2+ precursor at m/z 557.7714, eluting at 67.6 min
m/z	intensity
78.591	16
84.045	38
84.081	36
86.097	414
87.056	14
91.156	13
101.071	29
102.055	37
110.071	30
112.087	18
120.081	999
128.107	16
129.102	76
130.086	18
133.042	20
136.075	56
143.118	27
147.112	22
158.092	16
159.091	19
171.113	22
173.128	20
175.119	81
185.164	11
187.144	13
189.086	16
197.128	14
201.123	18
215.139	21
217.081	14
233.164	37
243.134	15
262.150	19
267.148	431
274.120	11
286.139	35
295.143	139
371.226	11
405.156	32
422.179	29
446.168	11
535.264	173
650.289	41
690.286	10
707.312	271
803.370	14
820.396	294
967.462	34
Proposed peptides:
- FFLGDLC[Carbamidomethyl]SR (confident, 99%)
Formula: C50H75N13O14S; Calculated monoisotopic mass: 1113.5277 Da; Explained intensity: 84%; Bonds covered: 8 of 8; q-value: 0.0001; From protein: Sterol-4-alpha-carboxylate 3-dehydrogenase, decarboxylating (NSDHL, Q15738); Location: 80-88; Observed mass: 1113.528 Da
Peak labels:
| m/z | ion |
|---|---|
| 175.119 | y1 |
| 262.150 | y2 |
| 422.179 | y3 |
| 535.264 | y4 |
| 650.289 | y5 |
| 707.312 | y6 |
| 820.396 | y7 |
| 967.462 | y8 |
| 295.143 | b2 |
| 158.092 | y1-NH3 |
| 405.156 | y3-NH3 |
| 690.286 | y6-NH3 |
| 803.370 | y7-NH3 |
| 267.148 | a2 |
| 143.118 | internal LG-CO |
| 171.113 | internal LG |
| 274.120 | internal LC[Carbamidomethyl] |
| 286.139 | internal LGD |
| 446.168 | internal GDLC[Carbamidomethyl] |
| 86.097 | immonium L/I |
| 112.087 | immonium R-NH3 |
| 120.081 | immonium F |
| 133.042 | immonium C(cam) |

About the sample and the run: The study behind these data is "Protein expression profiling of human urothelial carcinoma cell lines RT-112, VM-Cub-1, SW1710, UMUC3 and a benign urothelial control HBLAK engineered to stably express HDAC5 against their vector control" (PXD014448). organism=Homo sapiens. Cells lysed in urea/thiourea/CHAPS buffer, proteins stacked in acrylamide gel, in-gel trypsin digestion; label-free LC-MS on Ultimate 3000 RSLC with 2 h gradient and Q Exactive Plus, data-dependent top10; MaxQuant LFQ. The sample: strain: HBLAK; material: cultured cells; genotype: empty vector control; health: benign urothelial; medium: CnT-Prime epithelial culture medium. Digestion: trypsin. Peptide fragmentation: HCD.